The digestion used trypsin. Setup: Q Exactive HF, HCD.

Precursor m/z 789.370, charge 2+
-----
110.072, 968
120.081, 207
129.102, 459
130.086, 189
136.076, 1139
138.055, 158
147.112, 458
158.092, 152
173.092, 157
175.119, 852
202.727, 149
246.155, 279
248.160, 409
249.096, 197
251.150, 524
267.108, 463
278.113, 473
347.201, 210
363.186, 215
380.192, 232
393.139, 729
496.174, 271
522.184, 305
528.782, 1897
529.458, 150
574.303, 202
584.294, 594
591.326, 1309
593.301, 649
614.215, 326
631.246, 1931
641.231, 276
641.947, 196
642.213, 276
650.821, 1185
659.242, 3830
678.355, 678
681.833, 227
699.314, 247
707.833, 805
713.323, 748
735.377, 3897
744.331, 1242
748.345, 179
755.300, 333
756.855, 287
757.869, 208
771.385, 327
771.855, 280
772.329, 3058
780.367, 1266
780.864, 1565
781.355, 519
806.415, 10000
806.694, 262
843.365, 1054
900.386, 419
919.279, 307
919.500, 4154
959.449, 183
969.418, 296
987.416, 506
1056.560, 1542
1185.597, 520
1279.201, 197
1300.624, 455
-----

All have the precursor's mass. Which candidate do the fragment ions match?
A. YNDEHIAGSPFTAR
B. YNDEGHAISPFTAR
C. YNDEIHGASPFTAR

Answer: A (YNDEHIAGSPFTAR). Ion matches (b and y): 23 for A, 17 for B and 19 for C.

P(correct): 0.99
Peak assignments: 110.072 Imm-H, 120.081 Imm-F, 136.076 Imm-Y, 158.092 y1-NH3, 173.092 internal-TA, 175.119 y1, 246.155 y2, 249.096 internal-EH-H2O, 251.150 internal-HI, 267.108 internal-EH, 278.113 b2, 347.201 y3, 380.192 internal-EHI, 393.139 b3, 522.184 b4, 528.782 y10 2+, 574.303 y5-NH3, 584.294 y11-H2O 2+, 591.326 y5, 593.301 y11 2+, 631.246 a5, 641.231 b5-H2O, 642.213 b5-NH3, 650.821 y12 2+, 659.242 b5, 678.355 y6, 699.314 y13-NH3 2+, 707.833 y13 2+, 735.377 y7, 744.331 a6, 755.300 b6-NH3, 772.329 b6, 780.367 parent-H2O 2+, 780.864 parent-NH3 2+, 806.415 y8, 843.365 b7, 900.386 b8, 919.500 y9, 969.418 b9-H2O, 987.416 b9, 1056.560 y10, 1185.597 y11, 1300.624 y12